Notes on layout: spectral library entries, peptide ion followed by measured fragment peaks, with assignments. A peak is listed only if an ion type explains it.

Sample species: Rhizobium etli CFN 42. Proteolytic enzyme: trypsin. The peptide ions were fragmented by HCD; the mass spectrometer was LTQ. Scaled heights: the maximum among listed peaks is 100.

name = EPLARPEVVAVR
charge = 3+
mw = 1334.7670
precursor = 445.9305
mz,abundance %,label
157.134,13.2,internal LA-CO
158.093,6.0,y1-NH3
171.113,7.0,internal VA
175.119,51.9,y1
185.129,8.0,internal LA
199.108,6.1,a2
201.124,6.5,internal EV-CO
209.093,29.6,b2-H2O
227.103,5.9,b2
228.146,6.4,internal AR
229.119,6.8,internal EV
257.161,5.3,y2-NH3
274.188,10.0,y2
345.225,51.7,y3
385.233,6.9,y7++
402.917,6.2,y11+++
444.294,45.1,y4
454.242,5.6,internal ARPE
463.284,33.5,y8++
489.797,4.9,y9-H2O++
498.802,93.2,y9++
543.363,16.2,y5
555.345,100.0,y10++
567.326,6.8,b5
647.356,47.9,b6-NH3
672.403,6.4,y6
769.459,29.7,y7
775.412,53.5,b7-H2O
874.481,22.7,b8-H2O
Confidence: secure

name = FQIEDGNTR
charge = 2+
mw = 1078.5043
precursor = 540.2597
mz,abundance %,label
120.081,61.2,Imm-F
175.119,21.1,y1
215.139,4.2,internal IE-CO
225.124,4.1,internal IE-H2O
243.134,3.0,internal IE
259.108,15.7,b2-NH3
276.135,53.9,b2
447.232,24.4,y4
457.721,12.5,y8-H2O++
562.259,17.4,y5
673.291,3.1,b6-NH3
691.302,44.2,y6
804.386,100.0,y7
915.419,17.0,y8-NH3
932.442,3.0,y8
Confidence: secure

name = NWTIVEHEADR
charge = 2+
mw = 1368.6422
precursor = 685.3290
mz,abundance %,label
110.072,6.0,Imm-H
159.092,10.0,Imm-W
175.119,26.1,y1
187.144,4.9,internal TI-CO
215.140,4.2,internal TI
273.135,63.7,a2
283.120,5.2,b2-H2O
284.104,12.0,b2-NH3
301.130,44.0,b2
361.184,8.8,y3
384.167,33.9,b3-H2O
402.178,16.0,b3
428.202,6.6,y7++
484.745,7.6,y8++
490.226,8.8,y4
497.252,11.6,b4-H2O
526.263,8.1,y9-H2O++
535.268,14.7,y9++
619.798,4.3,y10-NH3++
627.285,33.1,y5
676.816,8.8,parent-NH3++
738.318,5.8,y6-H2O
756.329,41.5,y6
855.398,80.5,y7
968.482,62.6,y8
1069.529,100.0,y9
Confidence: secure